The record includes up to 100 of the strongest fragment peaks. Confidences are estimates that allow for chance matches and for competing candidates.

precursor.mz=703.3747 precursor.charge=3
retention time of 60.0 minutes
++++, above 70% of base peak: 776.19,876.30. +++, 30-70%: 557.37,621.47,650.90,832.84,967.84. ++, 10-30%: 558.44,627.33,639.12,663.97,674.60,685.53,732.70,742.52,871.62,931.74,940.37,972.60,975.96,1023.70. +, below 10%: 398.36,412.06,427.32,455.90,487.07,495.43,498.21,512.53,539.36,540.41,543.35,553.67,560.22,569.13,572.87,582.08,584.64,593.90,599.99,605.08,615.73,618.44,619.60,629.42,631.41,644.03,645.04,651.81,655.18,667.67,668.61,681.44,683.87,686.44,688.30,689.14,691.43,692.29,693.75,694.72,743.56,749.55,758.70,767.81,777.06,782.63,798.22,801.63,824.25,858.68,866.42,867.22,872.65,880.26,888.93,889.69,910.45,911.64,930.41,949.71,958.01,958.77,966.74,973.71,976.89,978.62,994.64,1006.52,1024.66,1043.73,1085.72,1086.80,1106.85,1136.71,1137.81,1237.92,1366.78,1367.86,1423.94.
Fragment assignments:
mz,ion
876.30,y16++
776.19,y14++
557.37,y5
650.90,y18+++
832.84,y15++
967.84,b19++
732.70,y13++
975.96,y18++
742.52,y7
972.60,y9
940.37,y17++
674.60,y19+++
685.53,y6
627.33,b7-H2O or y17+++
1023.70,b10
871.62,y8
663.97,y12++
686.44,y6 M+1
1136.71,b11
584.64,y16+++
743.56,y7 M+1
1024.66,b10 M+1
910.45,b9
1137.81,b11 M+1
1366.78,b13
1423.94,b14
973.71,y9 M+1
1085.72,y10
872.65,y8 M+1
599.99,y11++
1086.80,y10 M+1
782.63,b8
911.64,b9 M+1
1367.86,b13 M+1
539.36,y5-H2O
Best hit: SAAQSLSHQILTEGKPAVDR (99%)
Elemental formula: C89H150N28O31 | Calculated mass: 2107.1022 Da | Precursor error: +0.0 ppm | Share of listed intensity explained: 66% | Protein: Oligopeptidase F (NWMN_0870, A0A0H3KBV6) | Protein positions: 532-551 | Taxon: Staphylococcus aureus | Observed mass: 2107.102 Da

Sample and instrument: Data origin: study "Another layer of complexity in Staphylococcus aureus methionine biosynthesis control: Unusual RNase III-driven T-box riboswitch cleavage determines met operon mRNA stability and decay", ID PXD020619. The biological source of the sample is Staphylococcus aureus subsp. aureus str. Newman. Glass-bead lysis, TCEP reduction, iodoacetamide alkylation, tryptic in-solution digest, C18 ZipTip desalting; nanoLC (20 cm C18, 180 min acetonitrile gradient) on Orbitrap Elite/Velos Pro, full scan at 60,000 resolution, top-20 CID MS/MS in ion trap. Proteins were digested with trypsin. For these spectra the fragmentation method was CID. Low-resolution MS/MS; allow 0.5 m/z on fragment masses.